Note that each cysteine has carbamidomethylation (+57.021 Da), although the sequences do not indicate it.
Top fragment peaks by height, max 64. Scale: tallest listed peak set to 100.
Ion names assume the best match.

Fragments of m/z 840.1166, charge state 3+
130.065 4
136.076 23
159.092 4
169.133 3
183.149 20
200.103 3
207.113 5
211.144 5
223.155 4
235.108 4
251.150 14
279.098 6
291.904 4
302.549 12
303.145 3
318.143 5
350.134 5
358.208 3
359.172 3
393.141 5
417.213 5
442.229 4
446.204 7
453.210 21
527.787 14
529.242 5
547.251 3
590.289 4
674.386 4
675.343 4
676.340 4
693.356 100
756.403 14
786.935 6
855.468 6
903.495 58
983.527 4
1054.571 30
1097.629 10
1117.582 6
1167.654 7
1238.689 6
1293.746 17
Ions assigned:
693.356 → y6
903.495 → y8
1054.571 → b10
136.076 → Imm-Y
183.149 → internal-PI-CO
756.403 → b7
527.787 → b10++
1167.654 → b11
446.204 → internal-PGYQ
279.098 → internal-YD
855.468 → b8
1238.689 → b12
1117.582 → y10
207.113 → internal-AY-CO
350.134 → internal-AYD
318.143 → internal-PGY
211.144 → internal-PI
983.527 → b9
676.340 → y12++
675.343 → y6-H2O
235.108 → internal-AY
159.092 → Imm-W
547.251 → internal-PGYQT
358.208 → y3-H2O
200.103 → internal-QA
Interpretation: KWVGGEVVQALAYDVPIPGYQTK, probability 0.90
Modifications: none
Matched intensity: 73%
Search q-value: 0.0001
From protein: Alpha-1,4 glucan phosphorylase (KK1_015613, A0A151SZD7)
Precursor neutral mass: 2517.328 Da
Residues whose order the peaks leave open: K1-V7, D14-V15, P16-I17, P18-K23

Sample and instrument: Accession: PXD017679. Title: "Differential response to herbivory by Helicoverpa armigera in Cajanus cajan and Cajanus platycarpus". Sample species: Cajanus cajan. The sample: material: leaf. Digestion: trypsin. The instrument in this experiment was Q Exactive HF.